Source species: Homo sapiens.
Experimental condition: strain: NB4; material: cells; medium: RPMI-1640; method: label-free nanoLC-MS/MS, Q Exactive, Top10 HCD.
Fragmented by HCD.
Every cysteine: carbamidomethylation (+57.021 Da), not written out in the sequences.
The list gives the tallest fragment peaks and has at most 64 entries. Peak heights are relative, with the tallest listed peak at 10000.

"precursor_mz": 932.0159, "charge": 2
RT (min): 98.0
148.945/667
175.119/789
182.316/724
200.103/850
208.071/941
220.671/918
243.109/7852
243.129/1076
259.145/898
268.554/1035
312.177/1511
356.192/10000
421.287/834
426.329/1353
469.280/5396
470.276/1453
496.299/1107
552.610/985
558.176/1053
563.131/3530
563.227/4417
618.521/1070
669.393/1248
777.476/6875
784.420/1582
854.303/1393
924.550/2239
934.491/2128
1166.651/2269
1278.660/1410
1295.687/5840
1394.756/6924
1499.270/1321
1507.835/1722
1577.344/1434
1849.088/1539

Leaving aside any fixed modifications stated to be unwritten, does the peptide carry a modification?
Yes, the peptide has carbamylation on the N-terminus.

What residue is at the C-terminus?
R (arginine).

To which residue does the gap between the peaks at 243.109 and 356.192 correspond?
The residue matching the gap of 113.083 is leucine or isoleucine (L/I), residue mass 113.084.

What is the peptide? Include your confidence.
[+43.0058]-AQLLVEQNFPAIAIHR (very strong)

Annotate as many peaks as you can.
{"175.119": "y_1", "243.109": "b_2", "312.177": "y_2", "356.192": "b_3", "469.280": "b_4", "496.299": "y_4", "777.476": "y_7", "924.550": "y_8", "1166.651": "y_10", "1278.660": "y_11-NH3", "1295.687": "y_11", "1394.756": "y_12", "1507.835": "y_13"}

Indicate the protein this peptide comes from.
ATP-dependent RNA helicase DDX39A (DDX39A, O00148), residues 303 to 318; the same sequence is also encoded elsewhere (other genes: 1).

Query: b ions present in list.
b2, b3 and b4.